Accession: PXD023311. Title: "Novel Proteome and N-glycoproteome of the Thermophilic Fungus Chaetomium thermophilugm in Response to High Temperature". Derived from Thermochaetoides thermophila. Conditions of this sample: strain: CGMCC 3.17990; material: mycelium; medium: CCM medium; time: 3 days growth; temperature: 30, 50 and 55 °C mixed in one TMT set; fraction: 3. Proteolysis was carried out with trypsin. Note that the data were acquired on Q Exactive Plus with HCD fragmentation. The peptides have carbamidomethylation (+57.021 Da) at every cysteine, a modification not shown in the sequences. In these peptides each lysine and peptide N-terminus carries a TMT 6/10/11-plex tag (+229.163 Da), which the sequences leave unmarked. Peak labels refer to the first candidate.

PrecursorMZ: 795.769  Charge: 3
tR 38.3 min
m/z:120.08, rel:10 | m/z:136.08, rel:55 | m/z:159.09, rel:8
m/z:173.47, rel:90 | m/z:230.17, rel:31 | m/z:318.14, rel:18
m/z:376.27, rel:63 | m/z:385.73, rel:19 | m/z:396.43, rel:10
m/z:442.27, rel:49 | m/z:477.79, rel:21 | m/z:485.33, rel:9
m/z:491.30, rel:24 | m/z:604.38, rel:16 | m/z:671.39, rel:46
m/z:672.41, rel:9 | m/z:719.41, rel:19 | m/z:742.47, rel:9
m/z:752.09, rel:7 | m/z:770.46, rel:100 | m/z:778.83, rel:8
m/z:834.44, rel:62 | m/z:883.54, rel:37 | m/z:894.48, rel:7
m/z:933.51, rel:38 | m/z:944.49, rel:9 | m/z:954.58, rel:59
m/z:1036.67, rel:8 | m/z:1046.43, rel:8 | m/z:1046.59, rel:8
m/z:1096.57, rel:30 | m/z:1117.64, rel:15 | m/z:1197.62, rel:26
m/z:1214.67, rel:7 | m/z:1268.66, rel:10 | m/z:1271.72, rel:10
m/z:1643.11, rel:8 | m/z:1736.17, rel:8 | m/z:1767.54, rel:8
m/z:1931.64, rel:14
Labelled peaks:
y1 376.27
y2 491.30
y3 604.38
y4 719.41
y5 834.44
y6 933.51
y7 1096.57
y8 1197.62
y9 1268.66
b3 485.33
b5 671.39
b6 770.46
b7 883.54
b8 954.58
b9 1117.64
b11-H2O 1271.72
a6 742.47
immonium Y 136.08
tag ion 230.17
Hits:
* ALAN[Deamidated]AVLAYATYVDDLDK, confident
PTMs: deamidation on N4 | Elemental formula: C103[13C]8H175N21[15N]2O34 | Calculated mass: 2384.2881 Da | Explained intensity: 66% | Cleavages seen: 14 of 17 | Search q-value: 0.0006 | Organism: Chaetomium thermophilum | Precursor neutral mass: 2384.285 Da